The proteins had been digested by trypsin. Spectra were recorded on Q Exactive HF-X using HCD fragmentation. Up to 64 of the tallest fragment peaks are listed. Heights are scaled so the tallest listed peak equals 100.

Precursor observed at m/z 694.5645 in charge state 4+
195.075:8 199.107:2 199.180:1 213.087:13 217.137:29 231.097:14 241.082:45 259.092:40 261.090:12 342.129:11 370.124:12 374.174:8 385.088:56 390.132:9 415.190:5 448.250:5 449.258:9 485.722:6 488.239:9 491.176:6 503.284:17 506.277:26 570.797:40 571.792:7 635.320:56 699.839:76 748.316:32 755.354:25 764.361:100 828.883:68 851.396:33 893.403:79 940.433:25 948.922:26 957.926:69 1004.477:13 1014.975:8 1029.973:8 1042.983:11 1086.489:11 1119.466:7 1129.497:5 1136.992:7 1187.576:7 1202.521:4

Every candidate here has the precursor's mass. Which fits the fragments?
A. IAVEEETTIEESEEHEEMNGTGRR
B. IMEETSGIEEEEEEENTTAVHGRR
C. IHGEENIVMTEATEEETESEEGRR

B, which is IMEETSGIEEEEEEENTTAVHGRR.

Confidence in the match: 99%
Interpreted peaks: [(213.087, "internal-ET-H2O"), (217.137, "a2"), (231.097, "internal-ET"), (241.082, "internal-EE-H2O"), (259.092, "internal-EE"), (261.090, "internal-ME"), (374.174, "b3"), (390.132, "internal-MEE"), (449.258, "y8^2"), (506.277, "y9^2"), (570.797, "y10^2"), (635.320, "y11^2"), (699.839, "y12^2"), (748.316, "b7"), (755.354, "y13-H2O^2"), (764.361, "y13^2"), (828.883, "y14^2"), (893.403, "y15^2"), (948.922, "y16-H2O^2"), (957.926, "y16^2"), (1042.983, "y18^2"), (1086.489, "y19^2")]